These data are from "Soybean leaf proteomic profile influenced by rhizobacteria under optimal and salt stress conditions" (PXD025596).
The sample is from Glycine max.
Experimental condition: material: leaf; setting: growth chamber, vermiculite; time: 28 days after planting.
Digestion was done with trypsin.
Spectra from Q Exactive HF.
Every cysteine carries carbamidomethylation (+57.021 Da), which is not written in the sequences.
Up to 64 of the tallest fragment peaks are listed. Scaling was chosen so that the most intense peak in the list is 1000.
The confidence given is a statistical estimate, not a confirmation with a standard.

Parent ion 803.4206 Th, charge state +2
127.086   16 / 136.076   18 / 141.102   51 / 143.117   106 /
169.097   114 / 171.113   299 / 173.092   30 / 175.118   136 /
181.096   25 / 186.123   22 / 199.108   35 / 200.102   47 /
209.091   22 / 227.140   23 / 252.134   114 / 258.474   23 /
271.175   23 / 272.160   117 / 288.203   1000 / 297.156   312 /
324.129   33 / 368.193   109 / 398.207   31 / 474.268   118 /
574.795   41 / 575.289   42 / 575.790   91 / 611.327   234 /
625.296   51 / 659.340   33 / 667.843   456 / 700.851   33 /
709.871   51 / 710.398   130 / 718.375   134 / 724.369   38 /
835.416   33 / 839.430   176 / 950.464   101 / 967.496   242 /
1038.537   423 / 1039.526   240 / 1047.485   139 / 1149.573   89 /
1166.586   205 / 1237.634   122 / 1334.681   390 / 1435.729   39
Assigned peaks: 175.118 is y1 | 288.203 is y2 | 474.268 is y4 | 611.327 is y5 | 710.398 is y6 | 839.430 is y7 | 967.496 is y8 | 1038.537 is y9 | 1166.586 is y10 | 1237.634 is y11 | 1334.681 is y12 | 667.843 is y12++ | 1435.729 is y13 | 718.375 is y13++ | 171.113 is b2 | 272.160 is b3 | 271.175 is y2-NH3 | 950.464 is y8-NH3 | 1149.573 is y10-NH3 | 574.795 is y10-H2O++ | 575.289 is y10-NH3++ | 659.340 is y12-NH3++ | 143.117 is a2 | 141.102 is internal PA-CO | 169.097 is internal PA | 173.092 is internal AT | 181.096 is internal TP-H2O | 199.108 is internal TP | 200.102 is internal AQ | 297.156 is internal PAQ | 324.129 is internal HAD | 368.193 is internal PAQA | 398.207 is internal TPAQ | 625.296 is internal PAQAQE
Putative peptide: VATPAQAQEVHADLR [confident]
Modifications: none
Monoisotopic mass: 1604.8271 Da
Share of listed intensity explained: 86%
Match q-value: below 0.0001